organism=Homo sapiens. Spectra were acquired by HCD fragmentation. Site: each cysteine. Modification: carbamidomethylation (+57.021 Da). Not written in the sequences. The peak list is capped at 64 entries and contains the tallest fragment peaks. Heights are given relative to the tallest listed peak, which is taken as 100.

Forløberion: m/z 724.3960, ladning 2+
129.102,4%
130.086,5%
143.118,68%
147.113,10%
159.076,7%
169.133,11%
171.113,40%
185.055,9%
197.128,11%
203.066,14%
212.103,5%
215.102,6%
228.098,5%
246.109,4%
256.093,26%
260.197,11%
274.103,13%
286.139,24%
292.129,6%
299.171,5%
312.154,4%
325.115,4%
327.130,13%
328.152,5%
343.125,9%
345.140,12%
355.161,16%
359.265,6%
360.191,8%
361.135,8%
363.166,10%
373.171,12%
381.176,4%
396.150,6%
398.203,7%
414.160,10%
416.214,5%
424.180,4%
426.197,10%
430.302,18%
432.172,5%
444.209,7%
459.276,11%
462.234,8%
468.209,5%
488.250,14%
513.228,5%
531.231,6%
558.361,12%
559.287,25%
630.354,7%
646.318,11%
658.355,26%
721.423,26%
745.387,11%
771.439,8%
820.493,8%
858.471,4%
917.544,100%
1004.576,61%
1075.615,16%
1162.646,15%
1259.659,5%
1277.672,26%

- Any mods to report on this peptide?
  The answer is no.

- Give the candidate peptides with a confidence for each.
  1. AVDSASPVYQAVIK | very high, 99%

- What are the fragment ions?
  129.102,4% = y1-H2O
130.086,5% = y1-NH3
143.118,68% = a2
147.113,10% = y1
159.076,7% = int(SA)
169.133,11% = int(PV-CO)
171.113,40% = b2
185.055,9% = int(DS-H2O)
197.128,11% = int(PV)
203.066,14% = int(DS)
212.103,5% = none
215.102,6% = int(VD)
228.098,5% = int(SAS-H2O)
246.109,4% = int(SAS)
256.093,26% = int(DSA-H2O)
260.197,11% = y2
274.103,13% = int(DSA)
286.139,24% = b3
292.129,6% = int(YQ)
299.171,5% = int(QAV)
312.154,4% = none
325.115,4% = none
327.130,13% = none
328.152,5% = none
343.125,9% = none
345.140,12% = none
355.161,16% = b4-H2O
359.265,6% = y3
360.191,8% = int(PVY)
361.135,8% = int(DSAS)
363.166,10% = int(YQA)
373.171,12% = b4
381.176,4% = none
396.150,6% = none
398.203,7% = none
414.160,10% = none
416.214,5% = a5
424.180,4% = none
426.197,10% = b5-H2O
430.302,18% = y4
432.172,5% = none
444.209,7% = b5
459.276,11% = y8 2+
462.234,8% = int(VYQA)
468.209,5% = none
488.250,14% = int(PVYQ)
513.228,5% = b6-H2O
531.231,6% = none
558.361,12% = y5
559.287,25% = int(PVYQA)
630.354,7% = none
646.318,11% = none
658.355,26% = int(PVYQAV)
721.423,26% = y6
745.387,11% = none
771.439,8% = none
820.493,8% = y7
858.471,4% = none
917.544,100% = y8
1004.576,61% = y9
1075.615,16% = y10
1162.646,15% = y11
1259.659,5% = y12-H2O
1277.672,26% = y12